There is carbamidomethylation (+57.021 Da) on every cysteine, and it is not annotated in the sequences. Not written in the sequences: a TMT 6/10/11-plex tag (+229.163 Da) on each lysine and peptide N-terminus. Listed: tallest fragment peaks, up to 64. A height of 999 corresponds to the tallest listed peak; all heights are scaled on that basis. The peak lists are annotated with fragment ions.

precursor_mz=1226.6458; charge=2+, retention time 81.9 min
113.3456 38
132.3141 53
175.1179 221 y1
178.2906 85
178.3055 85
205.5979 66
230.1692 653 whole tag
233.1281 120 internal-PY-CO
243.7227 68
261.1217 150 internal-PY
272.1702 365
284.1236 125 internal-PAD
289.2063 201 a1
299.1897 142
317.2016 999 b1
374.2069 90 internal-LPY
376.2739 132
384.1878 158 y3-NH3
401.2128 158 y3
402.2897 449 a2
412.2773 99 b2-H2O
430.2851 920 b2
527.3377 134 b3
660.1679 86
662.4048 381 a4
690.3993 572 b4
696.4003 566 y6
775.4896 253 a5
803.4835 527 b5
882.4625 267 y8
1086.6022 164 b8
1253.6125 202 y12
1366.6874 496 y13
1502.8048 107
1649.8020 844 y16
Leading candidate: SLPYLPADIGNAEGEPVVPER
Confidence: almost certain
Mods: only the fixed ones; Precursor error: -3.2 ppm; Cleavages seen: 11 of 20; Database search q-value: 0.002; Observed mass: 2451.277 Da; Stretches of unproven order: P6-D8, G10-E13, G14-E15, P16-V18, P19-E20

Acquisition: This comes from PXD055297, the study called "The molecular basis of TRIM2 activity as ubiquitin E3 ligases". Species listed for the study: Homo sapiens and Mus musculus. Sample details: method: TMT isobaric labelling, high pH reversed-phase fractionation, nanoLC-MS/MS DDA; fraction: fraction 11. The proteins had been digested by trypsin. The peptide ions were fragmented by HCD.